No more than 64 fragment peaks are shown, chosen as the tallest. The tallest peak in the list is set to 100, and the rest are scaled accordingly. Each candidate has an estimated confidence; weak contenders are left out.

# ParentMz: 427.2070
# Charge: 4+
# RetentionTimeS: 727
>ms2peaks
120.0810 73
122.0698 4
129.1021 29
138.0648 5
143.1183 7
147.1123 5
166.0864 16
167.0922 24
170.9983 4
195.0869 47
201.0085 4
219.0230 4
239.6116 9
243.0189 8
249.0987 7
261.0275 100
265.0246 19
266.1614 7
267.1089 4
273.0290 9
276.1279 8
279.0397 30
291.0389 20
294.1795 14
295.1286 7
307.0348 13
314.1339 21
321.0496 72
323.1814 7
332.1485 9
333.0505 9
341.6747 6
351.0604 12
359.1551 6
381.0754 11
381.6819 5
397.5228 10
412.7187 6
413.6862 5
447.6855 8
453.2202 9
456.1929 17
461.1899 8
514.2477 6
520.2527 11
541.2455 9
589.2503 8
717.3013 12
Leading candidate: HGHEQQHGLGHGHKF
Confidence: 0.99
Alternative assignments: none
Chemical formula: C74H104N28O20
Monoisotopic mass: 1704.7982 Da
Precursor mass error: +0.4 ppm
Backbone bonds with an ion: 10 of 14
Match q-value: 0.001
Protein: Kininogen-1 (KNG1, P01042)
Protein positions: 463-477
Order not fixed by the main ion series: H1-G2, H7-G8, H11-H13
Ions assigned: 120.0810 is imm F | 166.0864 is y1 | 167.0922 is a2 | 195.0869 is b2 | 294.1795 is y2 | 295.1286 is b5++ | 314.1339 is b3-H2O | 323.1814 is internal-GHK | 332.1485 is b3 | 341.6747 is y6++ | 359.1551 is b6++ | 447.6855 is b8-NH3++ | 456.1929 is b8++ | 461.1899 is b4 | 514.2477 is b14+++ | 541.2455 is b10++ | 589.2503 is b5 | 717.3013 is b6

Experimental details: The sample originates from Homo sapiens. The sample: material: blood serum; clinical group: healthy; extract: endogenous peptides (below 10 kDa ultrafiltrate, C18 desalted). Undigested sample; no protease applied. Mass spectrometer: Q Exactive HF.